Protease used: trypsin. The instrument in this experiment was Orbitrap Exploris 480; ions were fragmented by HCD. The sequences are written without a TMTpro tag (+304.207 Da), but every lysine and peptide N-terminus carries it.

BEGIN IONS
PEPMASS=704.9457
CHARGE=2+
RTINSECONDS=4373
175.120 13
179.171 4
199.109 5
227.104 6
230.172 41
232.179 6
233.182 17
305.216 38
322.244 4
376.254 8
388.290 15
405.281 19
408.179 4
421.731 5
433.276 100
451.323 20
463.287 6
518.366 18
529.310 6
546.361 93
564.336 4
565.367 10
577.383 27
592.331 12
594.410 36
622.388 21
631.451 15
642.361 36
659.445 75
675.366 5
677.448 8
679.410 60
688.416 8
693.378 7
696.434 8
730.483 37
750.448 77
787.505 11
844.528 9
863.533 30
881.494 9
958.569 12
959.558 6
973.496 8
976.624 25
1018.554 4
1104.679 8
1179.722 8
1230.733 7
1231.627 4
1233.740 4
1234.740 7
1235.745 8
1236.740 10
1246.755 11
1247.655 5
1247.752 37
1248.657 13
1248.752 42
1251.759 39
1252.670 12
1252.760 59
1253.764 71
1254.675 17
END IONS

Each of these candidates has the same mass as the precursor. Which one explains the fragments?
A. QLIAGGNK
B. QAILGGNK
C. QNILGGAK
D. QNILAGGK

A. Matched b and y fragment ions: 14 for A, 10 for B, 4 for C and 6 for D.

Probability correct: 0.99
Explained peaks:
m/z 433.276: b1
m/z 546.361: b2
m/z 750.448: y5
m/z 659.445: b3
m/z 679.410: y4
m/z 305.216: whole tag
m/z 730.483: b4
m/z 863.533: y6
m/z 976.624: y7
m/z 622.388: y3
m/z 451.323: y1
m/z 405.281: a1
m/z 518.366: a2
m/z 631.451: a3
m/z 958.569: b7
m/z 787.505: b5
m/z 565.367: y2
m/z 844.528: b6
m/z 696.434: parent-NH3++